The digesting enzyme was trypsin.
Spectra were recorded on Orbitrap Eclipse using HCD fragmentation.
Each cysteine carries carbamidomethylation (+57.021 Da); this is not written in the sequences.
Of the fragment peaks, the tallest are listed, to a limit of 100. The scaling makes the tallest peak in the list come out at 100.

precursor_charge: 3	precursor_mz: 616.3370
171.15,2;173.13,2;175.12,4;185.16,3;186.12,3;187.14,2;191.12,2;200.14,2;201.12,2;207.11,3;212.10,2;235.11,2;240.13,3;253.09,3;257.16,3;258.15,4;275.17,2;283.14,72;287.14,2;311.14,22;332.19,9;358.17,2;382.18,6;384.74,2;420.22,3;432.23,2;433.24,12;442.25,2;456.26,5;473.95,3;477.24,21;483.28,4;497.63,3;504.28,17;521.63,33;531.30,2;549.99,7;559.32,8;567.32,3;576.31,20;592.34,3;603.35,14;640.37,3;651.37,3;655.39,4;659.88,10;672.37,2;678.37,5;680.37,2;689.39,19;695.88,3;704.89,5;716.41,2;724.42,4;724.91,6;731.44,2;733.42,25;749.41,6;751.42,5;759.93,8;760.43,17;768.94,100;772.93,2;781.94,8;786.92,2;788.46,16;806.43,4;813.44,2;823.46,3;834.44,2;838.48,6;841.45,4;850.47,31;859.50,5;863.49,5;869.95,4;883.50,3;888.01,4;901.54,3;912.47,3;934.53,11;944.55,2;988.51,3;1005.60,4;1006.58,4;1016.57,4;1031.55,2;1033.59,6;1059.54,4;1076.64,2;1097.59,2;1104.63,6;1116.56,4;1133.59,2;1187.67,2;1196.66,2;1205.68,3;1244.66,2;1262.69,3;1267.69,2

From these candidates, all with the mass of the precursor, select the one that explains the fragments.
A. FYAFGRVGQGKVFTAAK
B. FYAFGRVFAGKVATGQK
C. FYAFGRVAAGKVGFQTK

B, FYAFGRVFAGKVATGQK.

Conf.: 0.99
Matched peaks: 186.12 is GK internal, 207.11 is YA-CO internal, 235.11 is YA internal, 257.16 is y2-H2O, 258.15 is y2-NH3, 275.17 is y2, 283.14 is a2, 287.14 is TGQ internal, 311.14 is b2, 332.19 is y3, 358.17 is ATGQ internal, 382.18 is b3, 432.23 is AFGR internal, 433.24 is y4, 504.28 is y5, 567.32 is y16+++, 603.35 is y6, 651.37 is y13-NH3++, 659.88 is y13++, 672.37 is b12++, 724.42 is y14-H2O++, 731.44 is y7, 733.42 is y14++, 759.93 is y15-H2O++, 760.43 is y15-NH3++, 768.94 is y15++, 786.92 is b15++, 788.46 is y8, 850.47 is y16++, 859.50 is y9, 988.51 is b8, 1031.55 is a9, 1059.54 is b9, 1116.56 is b10, 1244.66 is b11